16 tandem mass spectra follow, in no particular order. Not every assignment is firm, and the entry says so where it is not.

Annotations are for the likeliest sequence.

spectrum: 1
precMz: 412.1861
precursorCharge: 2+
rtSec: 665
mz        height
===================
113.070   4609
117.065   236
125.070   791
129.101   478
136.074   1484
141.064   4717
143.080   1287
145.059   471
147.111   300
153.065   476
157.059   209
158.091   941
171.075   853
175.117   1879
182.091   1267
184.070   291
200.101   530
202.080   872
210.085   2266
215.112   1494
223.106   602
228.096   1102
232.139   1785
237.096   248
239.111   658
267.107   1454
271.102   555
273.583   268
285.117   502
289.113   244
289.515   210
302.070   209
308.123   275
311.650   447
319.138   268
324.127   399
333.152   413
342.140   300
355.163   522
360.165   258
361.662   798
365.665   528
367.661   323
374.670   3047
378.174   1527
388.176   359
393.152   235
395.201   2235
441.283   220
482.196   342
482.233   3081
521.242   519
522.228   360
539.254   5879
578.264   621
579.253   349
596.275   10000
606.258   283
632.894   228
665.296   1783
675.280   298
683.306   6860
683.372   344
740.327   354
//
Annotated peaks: 113.070: a2; 117.065: int GS-CO; 136.074: immonium Y; 141.064: b2; 145.059: int GS; 158.091: y1-NH3; 175.117: y1; 184.070: int GSG-H2O; 200.101: a3; 202.080: int GSG; 210.085: b3-H2O; 215.112: y2-NH3; 228.096: b3; 232.139: y2; 267.107: b4-H2O; 285.117: b4; 289.113: int SGGS; 308.123: int GSY; 324.127: b5-H2O; 333.152: y7-H2O++; 342.140: b5; 361.662: y8-H2O++; 378.174: y3-NH3; 395.201: y3; 482.233: y4; 521.242: y5-H2O; 522.228: y5-NH3; 539.254: y5; 578.264: y6-H2O; 579.253: y6-NH3; 596.275: y6; 665.296: y7-H2O; 683.306: y7; 740.327: y8
Peptide candidates: {"(+26)-GGSGGSYGR": "90%"}

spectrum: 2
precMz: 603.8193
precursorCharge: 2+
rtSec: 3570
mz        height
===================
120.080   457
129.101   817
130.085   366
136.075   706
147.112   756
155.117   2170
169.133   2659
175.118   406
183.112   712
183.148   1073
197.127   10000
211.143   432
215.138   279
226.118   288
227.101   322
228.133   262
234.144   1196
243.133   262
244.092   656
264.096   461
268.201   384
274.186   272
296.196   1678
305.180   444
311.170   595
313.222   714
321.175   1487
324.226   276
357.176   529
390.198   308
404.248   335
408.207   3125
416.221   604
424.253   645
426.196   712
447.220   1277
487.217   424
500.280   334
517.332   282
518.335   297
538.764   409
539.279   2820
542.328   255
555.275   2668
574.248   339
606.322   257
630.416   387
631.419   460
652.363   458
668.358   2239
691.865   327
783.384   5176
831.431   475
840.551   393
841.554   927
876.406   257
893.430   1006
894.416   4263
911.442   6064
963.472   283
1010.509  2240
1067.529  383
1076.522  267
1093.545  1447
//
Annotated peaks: 120.080: immonium F; 129.101: y1-H2O; 130.085: y1-NH3; 147.112: y1; 169.133: a2; 197.127: b2; 228.133: int VQ; 234.144: y2; 244.092: int QD; 268.201: a3; 296.196: b3; 321.175: y3; 357.176: int QDL; 390.198: y4-H2O; 408.207: y4; 424.253: b4; 447.220: y8-H2O++; 539.279: b5; 555.275: y5; 652.363: b6; 668.358: y6; 783.384: y7; 893.430: y8-H2O; 894.416: y8-NH3; 911.442: y8; 1010.509: y9; 1067.529: y10
Peptide candidates: {"(+26)-LGVQDLFSSSK": "85%"}

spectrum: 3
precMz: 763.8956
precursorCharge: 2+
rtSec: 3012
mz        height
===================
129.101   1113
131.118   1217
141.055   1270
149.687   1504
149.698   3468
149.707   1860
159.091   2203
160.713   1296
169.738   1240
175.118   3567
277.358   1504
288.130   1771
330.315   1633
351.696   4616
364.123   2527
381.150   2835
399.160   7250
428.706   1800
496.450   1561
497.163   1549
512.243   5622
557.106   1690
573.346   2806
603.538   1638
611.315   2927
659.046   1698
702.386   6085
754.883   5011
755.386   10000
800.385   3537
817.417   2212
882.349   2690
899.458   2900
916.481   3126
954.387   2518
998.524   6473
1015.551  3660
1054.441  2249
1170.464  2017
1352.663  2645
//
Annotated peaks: 175.118: y1; 381.150: b3-H2O; 399.160: b3; 512.243: b4; 573.346: y4; 611.315: b5; 702.386: y5; 754.883: p-H2O++; 755.386: p-NH3++; 800.385: y6-NH3; 817.417: y6; 899.458: y7-NH3; 916.481: y7; 998.524: y8-NH3; 1015.551: y8; 1352.663: b11
Peptide candidates: {"(fo)-QNQIVVDEIRER": "90%"}

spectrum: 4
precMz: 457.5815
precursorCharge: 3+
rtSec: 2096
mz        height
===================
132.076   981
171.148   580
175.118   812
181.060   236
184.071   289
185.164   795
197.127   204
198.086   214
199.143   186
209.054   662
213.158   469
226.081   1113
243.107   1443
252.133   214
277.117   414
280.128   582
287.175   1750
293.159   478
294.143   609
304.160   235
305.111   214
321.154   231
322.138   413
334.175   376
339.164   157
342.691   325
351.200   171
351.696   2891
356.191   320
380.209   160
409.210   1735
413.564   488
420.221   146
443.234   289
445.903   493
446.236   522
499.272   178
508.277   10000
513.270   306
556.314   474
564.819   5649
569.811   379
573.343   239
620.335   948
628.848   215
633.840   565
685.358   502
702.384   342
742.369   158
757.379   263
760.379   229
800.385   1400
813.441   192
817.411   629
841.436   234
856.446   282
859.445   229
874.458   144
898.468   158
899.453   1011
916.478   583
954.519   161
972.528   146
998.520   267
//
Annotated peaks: 171.148: int VV-CO; 175.118: y1; 185.164: int IV-CO; 199.143: int VV; 213.158: int IV; 226.081: b2-NH3; 243.107: b2; 287.175: y4++; 304.160: y2; 339.164: b3-NH3; 342.691: y5-H2O++; 351.696: y5++; 356.191: b3; 409.210: y6++; 443.234: y3-NH3; 499.272: y8-H2O++; 508.277: y8++; 556.314: y4-NH3; 564.819: y9++; 573.343: y4; 620.335: y10-NH3++; 628.848: y10++; 685.358: y5-NH3; 702.384: y5; 800.385: y6-NH3; 817.411: y6; 898.468: y7-H2O; 899.453: y7-NH3; 916.478: y7; 998.520: y8-NH3
Peptide candidates: {"NQIVVDEIRER": "99%"}

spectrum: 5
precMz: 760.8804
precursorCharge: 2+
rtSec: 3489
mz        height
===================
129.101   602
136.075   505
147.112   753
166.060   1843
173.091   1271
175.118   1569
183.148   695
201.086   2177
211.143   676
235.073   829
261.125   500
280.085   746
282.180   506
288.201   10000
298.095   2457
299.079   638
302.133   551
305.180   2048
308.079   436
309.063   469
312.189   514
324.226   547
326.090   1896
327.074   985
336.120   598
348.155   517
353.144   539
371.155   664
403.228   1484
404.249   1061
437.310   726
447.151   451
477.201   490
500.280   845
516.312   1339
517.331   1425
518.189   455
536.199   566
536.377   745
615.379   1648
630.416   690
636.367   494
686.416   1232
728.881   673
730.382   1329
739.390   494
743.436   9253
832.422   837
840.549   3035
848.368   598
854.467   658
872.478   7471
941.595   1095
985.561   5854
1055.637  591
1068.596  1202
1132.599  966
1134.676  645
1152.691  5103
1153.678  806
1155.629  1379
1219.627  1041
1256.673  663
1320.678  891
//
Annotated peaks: 173.091: a2; 175.118: y1; 201.086: b2; 235.073: int SM(ox); 261.125: int M(ox)L; 288.201: y2; 302.133: b3; 336.120: int TSM(ox); 348.155: int SM(ox)L; 371.155: b4-H2O; 403.228: y3; 477.201: int SM(ox)LE; 516.312: y4; 518.189: b5-H2O; 536.199: b5; 615.379: y5; 686.416: y6; 728.881: p-CH4SO++; 743.436: y7; 854.467: y8-H2O; 872.478: y8; 985.561: y9; 1068.596: y10-CH4SO; 1132.599: y10; 1155.629: y11-CH4SO; 1219.627: y11; 1256.673: y12-CH4SO; 1320.678: y12
Peptide candidates: {"AETSM(ox)LEGAVLDIR": "75%"}

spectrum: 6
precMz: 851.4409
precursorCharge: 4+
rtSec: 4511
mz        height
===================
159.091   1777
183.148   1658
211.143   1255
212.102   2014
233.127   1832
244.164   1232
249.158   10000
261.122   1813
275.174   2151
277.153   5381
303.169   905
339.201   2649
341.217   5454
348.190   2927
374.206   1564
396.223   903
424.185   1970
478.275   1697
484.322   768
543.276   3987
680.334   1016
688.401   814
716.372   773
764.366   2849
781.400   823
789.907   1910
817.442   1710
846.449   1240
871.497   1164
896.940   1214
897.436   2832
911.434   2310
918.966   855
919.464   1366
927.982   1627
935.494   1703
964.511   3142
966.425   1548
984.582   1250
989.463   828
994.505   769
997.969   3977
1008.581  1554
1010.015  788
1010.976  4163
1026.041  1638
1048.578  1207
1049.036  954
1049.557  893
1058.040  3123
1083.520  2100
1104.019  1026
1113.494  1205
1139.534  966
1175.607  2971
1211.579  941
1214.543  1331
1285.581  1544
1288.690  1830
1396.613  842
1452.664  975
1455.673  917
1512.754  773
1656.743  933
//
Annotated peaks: 688.401: b6; 781.400: y20+++; 789.907: y14++; 817.442: b7; 846.449: y15++; 919.464: y16-NH3++; 927.982: y16++; 964.511: b8; 1049.036: y18-H2O++; 1058.040: y18++; 1175.607: b10; 1288.690: b11
Peptide candidates: {"KFELGLEFPNLPYYIDGDVKLTQSM(diox)AIIR": "35%"}

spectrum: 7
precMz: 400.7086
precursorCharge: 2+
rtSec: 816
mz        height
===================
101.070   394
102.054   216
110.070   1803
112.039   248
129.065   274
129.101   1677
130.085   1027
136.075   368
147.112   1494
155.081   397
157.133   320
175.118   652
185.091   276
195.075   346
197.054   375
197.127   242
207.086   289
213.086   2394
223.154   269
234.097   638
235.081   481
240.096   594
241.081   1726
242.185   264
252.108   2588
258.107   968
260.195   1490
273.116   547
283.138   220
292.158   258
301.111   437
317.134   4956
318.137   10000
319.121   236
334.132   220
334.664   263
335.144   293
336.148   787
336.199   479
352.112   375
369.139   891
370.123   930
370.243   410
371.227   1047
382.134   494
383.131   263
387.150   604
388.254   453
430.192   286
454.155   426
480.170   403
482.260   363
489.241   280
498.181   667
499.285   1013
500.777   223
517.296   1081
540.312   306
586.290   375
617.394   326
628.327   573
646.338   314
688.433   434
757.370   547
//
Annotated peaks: 101.070: immonium Q; 102.054: immonium E; 129.101: y1-H2O; 130.085: y1-NH3; 147.112: y1; 155.081: b2; 242.185: y2-H2O; 260.195: y2; 370.243: y3-H2O; 371.227: y3-NH3; 388.254: y3; 499.285: y4-H2O; 517.296: y4; 628.327: y5-H2O; 646.338: y5
Peptide candidates: {"AT(-h2o)EEQLK": "85%"}

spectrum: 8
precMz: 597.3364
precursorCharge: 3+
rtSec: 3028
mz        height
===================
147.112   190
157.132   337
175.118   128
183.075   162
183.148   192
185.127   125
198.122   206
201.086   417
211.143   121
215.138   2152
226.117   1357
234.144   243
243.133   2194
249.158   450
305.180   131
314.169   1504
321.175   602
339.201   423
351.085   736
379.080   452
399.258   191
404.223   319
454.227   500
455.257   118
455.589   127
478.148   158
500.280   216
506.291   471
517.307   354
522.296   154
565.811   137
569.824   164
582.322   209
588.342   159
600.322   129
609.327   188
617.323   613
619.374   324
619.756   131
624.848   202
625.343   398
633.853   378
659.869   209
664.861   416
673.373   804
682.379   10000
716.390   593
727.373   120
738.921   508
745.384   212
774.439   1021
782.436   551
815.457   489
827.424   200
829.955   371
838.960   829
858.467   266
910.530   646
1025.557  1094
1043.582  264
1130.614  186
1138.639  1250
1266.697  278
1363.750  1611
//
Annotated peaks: 147.112: y1; 157.132: int AI-CO; 183.075: int EA-H2O; 183.148: int IP-CO; 185.127: int AI; 198.122: int PQ-CO; 201.086: int EA; 211.143: int IP; 215.138: a2; 226.117: int PQ; 234.144: y2; 243.133: b2; 314.169: b3; 321.175: y3; 339.201: int IPQ; 454.227: int PQID; 506.291: y4; 569.824: y9++; 582.322: int PQIDK; 619.374: y5; 624.848: y10-H2O++; 625.343: y10-NH3++; 633.853: y10++; 673.373: y11-H2O++; 682.379: y11++; 738.921: y12++; 745.384: int PQIDKY; 774.439: y13++; 782.436: y6; 829.955: y14-H2O++; 838.960: y14++; 910.530: y7; 1025.557: y8; 1138.639: y9; 1266.697: y10; 1363.750: y11
Peptide candidates: {"IEAIPQIDKYLK(cam)SSK": "75%"}

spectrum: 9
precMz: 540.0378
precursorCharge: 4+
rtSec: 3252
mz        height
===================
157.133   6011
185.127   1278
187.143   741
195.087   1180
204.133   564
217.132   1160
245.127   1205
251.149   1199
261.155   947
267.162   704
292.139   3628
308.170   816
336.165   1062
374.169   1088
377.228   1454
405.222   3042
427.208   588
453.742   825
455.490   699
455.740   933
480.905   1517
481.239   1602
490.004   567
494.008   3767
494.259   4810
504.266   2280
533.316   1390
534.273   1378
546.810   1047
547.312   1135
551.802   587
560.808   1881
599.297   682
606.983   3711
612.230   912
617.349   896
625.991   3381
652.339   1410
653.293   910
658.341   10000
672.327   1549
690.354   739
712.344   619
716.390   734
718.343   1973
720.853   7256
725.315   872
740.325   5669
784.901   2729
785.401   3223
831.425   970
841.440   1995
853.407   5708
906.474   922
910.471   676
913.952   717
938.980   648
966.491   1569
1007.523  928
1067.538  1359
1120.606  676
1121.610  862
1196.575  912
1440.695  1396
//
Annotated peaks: no assignments
Peptide candidates: none found

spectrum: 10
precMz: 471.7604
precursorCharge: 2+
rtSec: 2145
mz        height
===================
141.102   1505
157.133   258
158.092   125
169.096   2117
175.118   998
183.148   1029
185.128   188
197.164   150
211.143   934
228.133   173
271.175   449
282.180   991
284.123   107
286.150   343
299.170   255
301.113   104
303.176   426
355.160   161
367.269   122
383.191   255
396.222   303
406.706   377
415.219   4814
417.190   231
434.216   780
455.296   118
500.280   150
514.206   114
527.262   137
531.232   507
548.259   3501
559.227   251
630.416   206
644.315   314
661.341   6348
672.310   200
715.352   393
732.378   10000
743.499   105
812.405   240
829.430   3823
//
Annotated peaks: 141.102: int PA-CO; 157.133: int AL-CO; 158.092: y1-NH3; 169.096: int PA; 175.118: y1; 183.148: a2; 185.128: int AL; 211.143: b2; 228.133: int LN; 282.180: b3; 286.150: y2-NH3; 299.170: int ALN; 303.176: y2; 396.222: int PALN; 406.706: y7-NH3++; 415.219: y7++; 417.190: y3-NH3; 434.216: y3; 527.262: int PALNM; 531.232: y4-NH3; 548.259: y4; 644.315: y5-NH3; 661.341: y5; 715.352: y6-NH3; 732.378: y6; 812.405: y7-NH3; 829.430: y7
Peptide candidates: {"LPALNMQR": "99%"}

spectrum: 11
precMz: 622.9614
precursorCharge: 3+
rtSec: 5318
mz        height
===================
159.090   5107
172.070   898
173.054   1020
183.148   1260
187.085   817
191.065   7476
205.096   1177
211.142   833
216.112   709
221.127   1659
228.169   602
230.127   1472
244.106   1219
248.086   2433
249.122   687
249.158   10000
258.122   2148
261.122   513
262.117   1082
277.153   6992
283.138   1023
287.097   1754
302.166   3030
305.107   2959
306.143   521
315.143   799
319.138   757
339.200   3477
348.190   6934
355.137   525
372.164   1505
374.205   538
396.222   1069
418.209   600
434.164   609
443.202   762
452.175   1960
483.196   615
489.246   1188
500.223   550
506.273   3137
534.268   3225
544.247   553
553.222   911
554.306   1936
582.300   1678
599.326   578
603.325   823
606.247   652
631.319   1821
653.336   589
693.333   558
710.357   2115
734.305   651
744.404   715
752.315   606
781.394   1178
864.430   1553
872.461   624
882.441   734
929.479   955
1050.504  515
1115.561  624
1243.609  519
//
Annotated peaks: 159.090: immonium W; 172.070: int GGG; 173.054: y2-H2O; 183.148: int PL-CO; 191.065: y2; 205.096: int FG; 211.142: int PL; 216.112: int GW-CO; 221.127: int TF-CO; 230.127: int AW-CO; 244.106: int GW; 248.086: y3; 249.122: int TF; 249.158: a2; 258.122: int AW; 262.117: int FGG; 277.153: b2; 287.097: y4-H2O; 305.107: y4; 306.143: int TFG; 315.143: int WQ; 319.138: int FGGG; 339.200: int PLQ; 348.190: b3; 372.164: int QGW; 396.222: int PLQG; 434.164: y5-H2O; 443.202: int GWQA; 452.175: y5; 500.223: int QGWQ; 506.273: a4; 534.268: b4; 553.222: y6; 582.300: int PLQGW; 603.325: a5; 606.247: y7-H2O; 631.319: b5; 710.357: int PLQGWQ; 734.305: y8-H2O; 744.404: b6; 752.315: y8; 872.461: b7; 929.479: b8; 1115.561: b9; 1243.609: b10
Peptide candidates: {"YIAWPLQGWQATFGGGD": "99%"}

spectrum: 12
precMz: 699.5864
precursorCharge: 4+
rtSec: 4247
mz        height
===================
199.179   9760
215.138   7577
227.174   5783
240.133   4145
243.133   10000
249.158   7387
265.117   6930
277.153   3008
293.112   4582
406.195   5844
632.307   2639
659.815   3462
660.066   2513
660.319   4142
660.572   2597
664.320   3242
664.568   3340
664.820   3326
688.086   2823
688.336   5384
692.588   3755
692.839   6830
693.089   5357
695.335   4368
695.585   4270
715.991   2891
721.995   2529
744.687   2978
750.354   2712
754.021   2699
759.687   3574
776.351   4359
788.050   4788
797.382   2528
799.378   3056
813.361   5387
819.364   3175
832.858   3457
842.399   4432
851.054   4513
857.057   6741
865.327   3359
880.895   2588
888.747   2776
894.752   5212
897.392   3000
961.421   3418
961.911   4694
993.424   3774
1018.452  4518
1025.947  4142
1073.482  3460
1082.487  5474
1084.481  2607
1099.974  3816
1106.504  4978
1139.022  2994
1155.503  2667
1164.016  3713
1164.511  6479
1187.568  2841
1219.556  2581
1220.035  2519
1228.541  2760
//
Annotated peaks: 199.179: a2; 227.174: b2; 406.195: int LEY; 695.335: p-NH3++++; 695.585: p-NH3++++ isotope; 721.995: y17+++; 776.351: y18+++; 819.364: y19+++; 832.858: y13++; 857.057: y20+++; 894.752: y21+++; 961.421: y15++; 993.424: y8; 1025.947: y16++; 1073.482: y17-H2O++; 1082.487: y17++; 1106.504: y9; 1155.503: y18-NH3++; 1164.016: y18++; 1164.511: y18++ isotope; 1220.035: y19-NH3++; 1228.541: y19++
Peptide candidates: {"LLLEYLEEKYEEHLYERDEGD(-h2o)K": "15%", "LLLEYLEEKYEEHLYERD(-h2o)EGDK": "10%", "LLLEYLEEKYEEHLYE(-h2o)RDEGDK": "5%", "LLLEYLEEKYEEHLYERDE(-h2o)GDK": "5%"}
The peaks do not settle the modification site.

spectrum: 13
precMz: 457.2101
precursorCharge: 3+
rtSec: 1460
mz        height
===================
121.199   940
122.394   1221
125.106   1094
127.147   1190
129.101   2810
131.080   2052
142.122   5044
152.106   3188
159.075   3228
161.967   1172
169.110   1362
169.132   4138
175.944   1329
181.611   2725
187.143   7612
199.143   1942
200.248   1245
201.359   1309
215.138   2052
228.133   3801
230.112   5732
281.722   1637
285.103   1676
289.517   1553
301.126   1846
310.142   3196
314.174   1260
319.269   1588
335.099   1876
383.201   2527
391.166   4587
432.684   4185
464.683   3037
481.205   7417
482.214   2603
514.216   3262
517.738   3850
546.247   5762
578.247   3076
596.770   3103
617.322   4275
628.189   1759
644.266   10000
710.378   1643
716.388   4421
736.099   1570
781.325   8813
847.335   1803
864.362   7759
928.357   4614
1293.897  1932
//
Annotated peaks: 129.101: y1-H2O; 187.143: a2; 215.138: b2; 228.133: int GAV; 230.112: int TGA; 310.142: y2; 335.099: int GNM(diox); 391.166: y6++; 432.684: y7-CH4SO++; 464.683: y7++; 481.205: y4; 514.216: y8++; 546.247: y10-CH4SO++; 578.247: y10++; 644.266: y5; 781.325: y6; 864.362: y7-CH4SO; 928.357: y7
Peptide candidates: {"LTGAVM(ox)HYGNM(diox)K": "90%"}

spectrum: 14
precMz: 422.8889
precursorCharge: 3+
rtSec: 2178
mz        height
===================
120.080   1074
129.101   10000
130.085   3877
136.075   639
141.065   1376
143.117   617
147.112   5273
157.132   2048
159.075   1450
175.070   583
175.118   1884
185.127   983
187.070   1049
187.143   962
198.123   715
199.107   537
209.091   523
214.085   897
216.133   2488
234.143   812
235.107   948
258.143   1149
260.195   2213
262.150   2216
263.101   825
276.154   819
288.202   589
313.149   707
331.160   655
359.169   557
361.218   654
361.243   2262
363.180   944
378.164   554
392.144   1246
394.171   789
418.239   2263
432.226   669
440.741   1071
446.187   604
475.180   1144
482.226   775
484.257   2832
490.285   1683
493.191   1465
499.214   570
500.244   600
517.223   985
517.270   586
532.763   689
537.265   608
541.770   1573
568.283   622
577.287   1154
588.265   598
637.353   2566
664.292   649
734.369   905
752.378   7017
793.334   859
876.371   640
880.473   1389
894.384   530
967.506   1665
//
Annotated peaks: 120.080: immonium F; 129.101: y1-H2O; 130.085: y1-NH3; 147.112: y1; 157.132: a2; 159.075: int AD-CO; 185.127: b2; 187.070: int AD; 198.123: int SK-H2O; 216.133: int SK; 235.107: int DF-CO; 258.143: b5++; 260.195: y2; 263.101: int DF; 313.149: int DSK-H2O; 331.160: int DSK; 361.243: y3; 378.164: int FET; 392.144: int DFE; 432.226: y7-NH3++; 440.741: y7++; 446.187: int DSKD; 484.257: y8++; 490.285: y4; 493.191: int DFET; 532.763: y9-H2O++; 541.770: y9++; 568.283: y10-H2O++; 577.287: y10++; 637.353: y5; 734.369: y6-H2O; 752.378: y6; 880.473: y7; 967.506: y8
Peptide candidates: {"IADSKDFETLK": "75%"}

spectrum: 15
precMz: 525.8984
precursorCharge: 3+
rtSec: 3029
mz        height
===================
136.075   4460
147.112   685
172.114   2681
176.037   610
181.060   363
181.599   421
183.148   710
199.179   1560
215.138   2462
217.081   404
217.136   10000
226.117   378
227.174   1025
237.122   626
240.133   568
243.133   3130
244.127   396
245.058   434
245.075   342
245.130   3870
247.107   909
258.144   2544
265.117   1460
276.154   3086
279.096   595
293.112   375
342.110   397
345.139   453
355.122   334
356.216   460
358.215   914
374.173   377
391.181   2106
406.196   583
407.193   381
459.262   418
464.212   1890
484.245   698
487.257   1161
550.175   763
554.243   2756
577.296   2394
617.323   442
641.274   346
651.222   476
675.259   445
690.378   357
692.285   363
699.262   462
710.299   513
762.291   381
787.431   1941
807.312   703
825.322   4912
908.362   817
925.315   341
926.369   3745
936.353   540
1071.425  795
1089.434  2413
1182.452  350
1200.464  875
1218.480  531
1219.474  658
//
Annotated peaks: 136.075: immonium Y; 147.112: y1; 199.179: int LL-CO; 215.138: int LE-CO; 217.081: int TD; 217.136: a2; 227.174: int LL; 237.122: int YT-CO; 243.133: int LE; 245.075: int DE; 245.130: b2; 247.107: int YT-H2O; 258.144: y2-H2O; 265.117: int YT; 276.154: y2; 279.096: int YD; 293.112: int EY; 356.216: int LLE; 358.215: b3; 391.181: y3; 406.196: int LEY; 459.262: a4; 487.257: b4; 554.243: y4; 641.274: y5; 692.285: y6-H2O; 710.299: y6; 807.312: y7-H2O; 825.322: y7; 908.362: y8-H2O; 926.369: y8; 1071.425: y9-H2O; 1089.434: y9; 1200.464: y10-H2O; 1218.480: y10; 1219.474: y10 isotope
Peptide candidates: {"MLLEYTDS(-h2o)SYDEK": "85%"}

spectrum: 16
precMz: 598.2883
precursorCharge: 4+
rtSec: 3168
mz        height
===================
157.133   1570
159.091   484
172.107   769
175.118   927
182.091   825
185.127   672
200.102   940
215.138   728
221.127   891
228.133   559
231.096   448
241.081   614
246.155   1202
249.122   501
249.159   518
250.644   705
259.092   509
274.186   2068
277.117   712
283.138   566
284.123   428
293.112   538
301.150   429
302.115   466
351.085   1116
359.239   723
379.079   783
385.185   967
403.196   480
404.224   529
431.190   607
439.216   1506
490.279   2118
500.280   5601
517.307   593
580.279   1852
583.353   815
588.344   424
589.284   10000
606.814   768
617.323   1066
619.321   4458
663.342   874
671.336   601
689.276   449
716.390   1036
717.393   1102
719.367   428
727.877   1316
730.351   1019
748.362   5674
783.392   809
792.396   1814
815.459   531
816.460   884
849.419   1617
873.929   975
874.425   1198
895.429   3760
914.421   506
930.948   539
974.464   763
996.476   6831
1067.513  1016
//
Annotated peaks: 157.133: a2; 159.091: immonium W; 185.127: b2; 439.216: y3; 606.814: y9++; 671.336: y10++; 719.367: y11-NH3++; 727.877: y11++; 730.351: b13-NH3++; 783.392: y12-H2O++; 792.396: y12++; 873.929: y13++; 874.425: y13++ isotope; 914.421: y6; 930.948: y14++; 974.464: y15++
Peptide candidates: {"ALEESNYELEGKIKEW(diox)YEK": "70%"}

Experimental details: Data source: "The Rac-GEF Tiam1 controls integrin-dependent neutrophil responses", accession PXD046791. Organism: Mus musculus. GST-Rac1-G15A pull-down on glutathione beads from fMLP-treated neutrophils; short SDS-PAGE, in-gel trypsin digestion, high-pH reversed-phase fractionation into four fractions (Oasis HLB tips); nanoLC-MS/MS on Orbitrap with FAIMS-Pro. Conditions of this sample: material: neutrophils; treatment: fMLP; bait GST-Rac1-G15A; extract: GST-Rac1-G15A pull-down, high-pH reversed-phase fractions. Protease for the digest: trypsin. Fragment spectra were generated by HCD and measured on Orbitrap Fusion Lumos.